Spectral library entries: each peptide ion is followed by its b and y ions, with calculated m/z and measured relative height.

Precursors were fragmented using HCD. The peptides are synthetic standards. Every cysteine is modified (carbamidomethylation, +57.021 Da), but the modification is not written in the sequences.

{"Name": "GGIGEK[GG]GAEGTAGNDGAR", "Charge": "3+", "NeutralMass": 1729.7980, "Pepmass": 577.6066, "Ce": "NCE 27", "mz_array": [589.269,660.306,743.332,752.343,818.375,532.247,303.178,659.311,761.354,784.395,913.437,656.336,970.459,228.134,418.204,330.657,714.821,414.198,947.418,1075.476,381.180,1071.506,285.156,457.222,536.257,409.691,713.358,723.832,175.119,295.138,474.212,485.733,571.775,808.885,1018.455,115.050,246.156,266.627,392.701], "intensity_array": [100,61,32,32,28,16,15,15,14,12,12,9,9,8,8,7,7,6,6,6,5,5,4,4,4,3,3,3,2,2,2,2,2,2,2,1,1,1,1], "ion": ["y6","y7","b16++","y15++","y9","y5","y3","y13++","y8","b8","b9","b6","b10","b3","y4","y7++","b15++","b5","y10","y12","y8++","b11","b4","b9++","b11++","y9++","b7","y14++","y1","y6++","y10++","b10++","b12++","y16++","y11","b2","y2","y5++","b8++"]}

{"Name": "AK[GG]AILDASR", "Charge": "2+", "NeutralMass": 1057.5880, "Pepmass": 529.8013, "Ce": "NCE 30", "mz_array": [745.420,674.383,561.299,314.182,494.283,448.215,333.188,385.219,498.303,175.119,262.151,611.388,726.414], "intensity_array": [100,32,27,18,13,12,11,10,6,3,2,2,2], "ion": ["y7","y6","y5","b2","y8++","y4","y3","b3","b4","y1","y2","b5","b6"]}

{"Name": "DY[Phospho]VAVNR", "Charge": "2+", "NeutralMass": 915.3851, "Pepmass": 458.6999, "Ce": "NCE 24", "mz_array": [459.267,359.064,558.336,289.162,388.230,458.132,529.169,175.119,628.238,801.365], "intensity_array": [100,93,86,31,31,30,15,5,3,2], "ion": ["y4","b2","y5","y2","y3","b3","b4","y1","b5","y6"]}

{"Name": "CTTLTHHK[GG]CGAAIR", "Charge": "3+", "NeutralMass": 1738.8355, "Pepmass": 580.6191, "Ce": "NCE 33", "mz_array": [739.886,632.820,513.767,582.296,647.329,689.362,790.410,1026.526,889.467,262.086,487.299,175.119,445.237,363.133,430.277,1163.585], "intensity_array": [100,54,40,39,37,36,34,33,32,19,16,14,6,5,5,4], "ion": ["y12++","y10++","y8++","y9++","y6","y11++","y13++","y8","y7","b2","y5","y1","y7++","b3","y4","y9"]}

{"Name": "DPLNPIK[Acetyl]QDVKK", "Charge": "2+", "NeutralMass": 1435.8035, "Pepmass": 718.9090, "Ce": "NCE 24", "mz_array": [661.396,997.604,440.214,556.327,1111.647,326.171,612.869,499.306,787.467,1162.610,213.087,275.208,617.362,147.113,374.276,489.303,820.456,948.515,1063.542,1224.731,1290.705,650.351,900.551], "intensity_array": [100,79,36,24,24,14,8,7,7,6,5,5,5,4,3,3,3,3,3,3,3,2,1], "ion": ["y11++","y8","b4","y9++","y9","b3","y10++","y8++","y6","b10","b2","y2","y5","y1","y3","y4","b7","b8","b9","y10","b11","b6","y7"]}

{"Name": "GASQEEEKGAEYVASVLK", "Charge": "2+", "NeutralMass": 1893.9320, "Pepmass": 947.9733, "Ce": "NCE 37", "mz_array": [260.197,147.113,216.098,1036.567,1116.480,517.334,129.066,987.438,1164.662,1279.544,359.265,446.297,779.466,558.744,859.379,473.199,1449.649,1422.747], "intensity_array": [100,96,59,50,48,41,38,26,26,26,25,24,17,16,16,15,15,13], "ion": ["y2","y1","b3","y10","b11","y5","b2","b10","y11","b12","y3","y4","y7","b11++","b8","b5","b14","y13"]}

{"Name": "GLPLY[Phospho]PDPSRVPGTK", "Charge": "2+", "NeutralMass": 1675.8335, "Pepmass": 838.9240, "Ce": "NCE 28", "mz_array": [753.871,1053.569,841.489,402.235,624.279,1275.613,648.803,1296.598,268.166,836.359,381.250,1409.682,1506.735,147.113,501.303,527.288,810.413], "intensity_array": [100,48,33,17,16,9,7,5,4,4,3,2,2,1,1,1,1], "ion": ["y13++","y10","y8","y4","b5","b11","y11++","y11","b3","b7","b4","y12","y13","y1","y5","y10++","y14++"]}

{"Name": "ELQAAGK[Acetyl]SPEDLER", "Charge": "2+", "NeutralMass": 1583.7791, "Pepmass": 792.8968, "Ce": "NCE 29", "mz_array": [1072.527,845.400,1143.564,758.368,1214.601,371.193,1015.505,417.246,442.230,175.119,532.273,243.134,304.162,513.267,827.426,740.394,1342.660,671.833], "intensity_array": [100,84,62,53,45,26,21,18,17,13,8,6,6,6,6,5,5,3], "ion": ["y9","y7","y10","y6","y11","b3","y8","y3","b4","y1","y4","b2","y2","b5","b8","b7","y12","y12++"]}

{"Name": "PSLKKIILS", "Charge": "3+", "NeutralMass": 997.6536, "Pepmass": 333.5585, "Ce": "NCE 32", "mz_array": [106.050,185.092,667.450,426.271,554.366,334.229,298.176,219.134,390.771,780.534,277.687], "intensity_array": [100,22,19,14,13,12,9,6,6,6,3], "ion": ["y1","b2","b6","b4","b5","b6++","b3","y2","b7++","b7","b5++"]}

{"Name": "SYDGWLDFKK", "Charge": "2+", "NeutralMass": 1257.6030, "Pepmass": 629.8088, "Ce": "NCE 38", "mz_array": [422.276,1008.515,251.103,275.208,537.303,650.387,893.488,147.113,366.130,836.466,423.151,447.248,609.230,504.761,418.737], "intensity_array": [100,79,77,73,71,63,63,39,23,18,7,5,5,3,2], "ion": ["y3","y8","b2","y2","y4","y5","y7","y1","b3","y6","b4","y7++","b5","y8++","y6++"]}